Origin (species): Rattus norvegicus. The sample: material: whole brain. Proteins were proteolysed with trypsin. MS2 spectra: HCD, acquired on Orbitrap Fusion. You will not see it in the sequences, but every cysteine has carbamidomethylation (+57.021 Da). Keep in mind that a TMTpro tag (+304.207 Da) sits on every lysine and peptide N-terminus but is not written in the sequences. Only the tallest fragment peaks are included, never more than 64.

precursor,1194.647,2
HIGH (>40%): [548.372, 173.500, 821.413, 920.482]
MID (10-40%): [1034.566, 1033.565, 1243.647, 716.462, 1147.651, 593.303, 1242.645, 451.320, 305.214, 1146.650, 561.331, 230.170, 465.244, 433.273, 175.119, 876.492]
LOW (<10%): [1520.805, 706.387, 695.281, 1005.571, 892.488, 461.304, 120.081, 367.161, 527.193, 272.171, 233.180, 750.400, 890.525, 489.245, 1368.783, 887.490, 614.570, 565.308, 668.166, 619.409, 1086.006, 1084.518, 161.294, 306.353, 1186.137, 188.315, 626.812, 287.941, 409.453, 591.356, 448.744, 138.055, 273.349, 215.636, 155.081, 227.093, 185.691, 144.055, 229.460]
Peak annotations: 155.081: int PG, 305.214: whole tag, 367.161: int PGPD, 451.320: y1+, 465.244: b1+, 527.193: int PGPDC, 548.372: y2+, 565.308: a2+, 593.303: b2+, 619.409: y3+, 706.387: b3+, 716.462: y4+, 821.413: b4+, 876.492: y5+, 892.488: a5+, 920.482: b5+, 1005.571: a6+, 1033.565: b6+, 1034.566: b6+ 13C, 1146.650: b7+, 1186.137: precursor-NH3++, 1242.645: y9+, 1243.647: y9+ 13C
Proposed peptides:
1. CQLDVLLPGPDCPAPK - 99%
Monoisotopic mass: 2387.2838 Da | Cleavages seen: 12 of 15 | Source protein: CCN family member 3 (Ccn3, Q9QZQ5) | Position in protein: 138-153 | Observed mass: 2387.279 Da